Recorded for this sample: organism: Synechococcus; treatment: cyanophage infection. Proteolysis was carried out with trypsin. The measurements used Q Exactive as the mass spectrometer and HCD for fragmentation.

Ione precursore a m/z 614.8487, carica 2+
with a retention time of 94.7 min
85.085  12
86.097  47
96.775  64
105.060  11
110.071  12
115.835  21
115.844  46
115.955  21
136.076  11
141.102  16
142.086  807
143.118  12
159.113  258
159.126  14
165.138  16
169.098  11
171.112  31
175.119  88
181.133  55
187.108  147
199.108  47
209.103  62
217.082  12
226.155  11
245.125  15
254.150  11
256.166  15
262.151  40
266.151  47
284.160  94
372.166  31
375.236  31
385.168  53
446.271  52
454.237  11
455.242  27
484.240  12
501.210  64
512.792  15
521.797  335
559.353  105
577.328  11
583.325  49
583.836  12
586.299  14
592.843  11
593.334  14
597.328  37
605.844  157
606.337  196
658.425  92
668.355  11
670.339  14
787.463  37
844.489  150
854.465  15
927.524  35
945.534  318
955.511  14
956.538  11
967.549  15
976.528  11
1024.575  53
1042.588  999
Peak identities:
- 1042.59: y10+
- 521.80: y10++
- 945.53: y9+
- 159.11: a1+
- 606.34: parent-NH3++
- 605.84: parent-H2O++
- 844.49: y8+
- 559.35: y5+
- 284.16: b2+
- 658.43: y6+
- 175.12: y1+
- 385.17: internal PTGE
- 1024.58: y10-H2O+
- 446.27: y4+
- 199.11: internal PT
- 86.10: imm(L/I)
- 266.15: b2-H2O+
- 262.15: y2+
- 597.33: internal PTGEVL
- 787.46: y7+
- 927.52: y9-H2O+
- 375.24: y3+
- 171.11: internal PT-CO
- 854.47: b8+
- 967.55: b9+
- 512.79: y10-H2O++
- 256.17: a2+
- 245.13: y2-NH3+
- 670.34: b6+
- 484.24: internal PTGEV
Rank 1: K[Carboxymethyl]PTGEVLAISR
Confidence: 75%
Alternatives: another sequence or form, 25%
Precursor neutral mass: 1227.683 Da